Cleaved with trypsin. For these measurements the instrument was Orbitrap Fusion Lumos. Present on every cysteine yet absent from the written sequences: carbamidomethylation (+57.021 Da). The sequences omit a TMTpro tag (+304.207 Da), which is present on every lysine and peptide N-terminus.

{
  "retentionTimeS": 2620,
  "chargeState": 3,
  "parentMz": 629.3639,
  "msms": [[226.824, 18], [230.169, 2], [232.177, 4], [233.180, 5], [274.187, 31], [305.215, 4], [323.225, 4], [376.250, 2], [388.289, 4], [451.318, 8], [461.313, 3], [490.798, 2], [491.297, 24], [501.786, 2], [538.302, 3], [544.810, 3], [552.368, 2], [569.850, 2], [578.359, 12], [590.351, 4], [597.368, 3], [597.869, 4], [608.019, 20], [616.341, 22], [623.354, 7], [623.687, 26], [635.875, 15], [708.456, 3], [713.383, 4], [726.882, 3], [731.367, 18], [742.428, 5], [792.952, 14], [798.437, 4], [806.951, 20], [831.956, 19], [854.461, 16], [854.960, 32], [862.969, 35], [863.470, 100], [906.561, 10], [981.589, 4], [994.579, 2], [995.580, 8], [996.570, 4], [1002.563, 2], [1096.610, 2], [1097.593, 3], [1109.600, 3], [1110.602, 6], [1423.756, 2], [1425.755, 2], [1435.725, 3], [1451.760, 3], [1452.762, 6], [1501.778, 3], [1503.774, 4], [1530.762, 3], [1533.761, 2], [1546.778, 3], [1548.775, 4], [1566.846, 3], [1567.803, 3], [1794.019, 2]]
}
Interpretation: RFKDDVNEVR (95%)
Modifications: only the fixed ones
Mass error: +1.7 ppm
Bond coverage: 5 of 9
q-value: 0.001
Measured neutral mass: 1885.070 Da
Fragment assignments:
274.187: y2
305.215: whole tag
461.313: b1
569.850: b4-NH3^2
578.359: b4^2
616.341: y5
623.354: precursor-H2O^3
623.687: precursor-NH3^3
635.875: b5^2
713.383: y9^2
731.367: y6
742.428: b7^2
798.437: b8-NH3^2
806.951: b8^2
1425.755: y9